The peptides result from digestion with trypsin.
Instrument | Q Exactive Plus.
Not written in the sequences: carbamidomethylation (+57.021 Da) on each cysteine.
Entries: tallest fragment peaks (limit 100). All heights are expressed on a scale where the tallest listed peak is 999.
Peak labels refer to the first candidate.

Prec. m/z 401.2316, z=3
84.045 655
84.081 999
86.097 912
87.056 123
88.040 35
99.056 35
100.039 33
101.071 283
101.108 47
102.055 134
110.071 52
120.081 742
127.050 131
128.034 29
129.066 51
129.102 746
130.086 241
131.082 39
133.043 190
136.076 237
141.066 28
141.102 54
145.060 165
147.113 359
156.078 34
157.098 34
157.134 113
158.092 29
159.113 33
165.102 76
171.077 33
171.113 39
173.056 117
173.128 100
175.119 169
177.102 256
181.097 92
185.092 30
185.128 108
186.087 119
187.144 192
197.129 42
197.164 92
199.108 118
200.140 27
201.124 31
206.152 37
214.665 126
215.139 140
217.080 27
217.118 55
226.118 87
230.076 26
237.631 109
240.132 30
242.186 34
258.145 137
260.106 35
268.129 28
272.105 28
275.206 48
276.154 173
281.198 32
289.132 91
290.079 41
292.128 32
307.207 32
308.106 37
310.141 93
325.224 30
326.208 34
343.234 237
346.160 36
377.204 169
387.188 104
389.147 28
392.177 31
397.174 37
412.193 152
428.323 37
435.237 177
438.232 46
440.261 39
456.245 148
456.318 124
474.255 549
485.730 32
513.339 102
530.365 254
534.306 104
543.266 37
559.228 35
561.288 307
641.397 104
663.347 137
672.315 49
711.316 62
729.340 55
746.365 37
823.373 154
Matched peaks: 84.05 (imm E-H2O), 84.08 (imm K-NH3), 86.10 (imm L/I), 101.07 (imm Q), 101.11 (a1), 102.06 (imm E), 129.10 (y1-H2O), 130.09 (y1-NH3), 147.11 (y1), 237.63 (y4^2+), 242.19 (b2), 258.15 (y2-H2O), 276.15 (y2), 325.22 (b3-H2O), 326.21 (b3-NH3), 343.23 (b3), 377.20 (y3), 428.32 (a4), 456.25 (y4-H2O), 456.32 (b4), 474.26 (y4), 513.34 (b5), 561.29 (y5), 641.40 (b6), 672.32 (y6-NH3), 729.34 (y7-NH3), 746.37 (y7)
Peptide matches:
1. KITIGQSPTEK (0.99)
PTMs: none | Chemical formula: C52H92N14O18 | Monoisotopic mass: 1200.6714 Da | Mass error: +1.3 ppm | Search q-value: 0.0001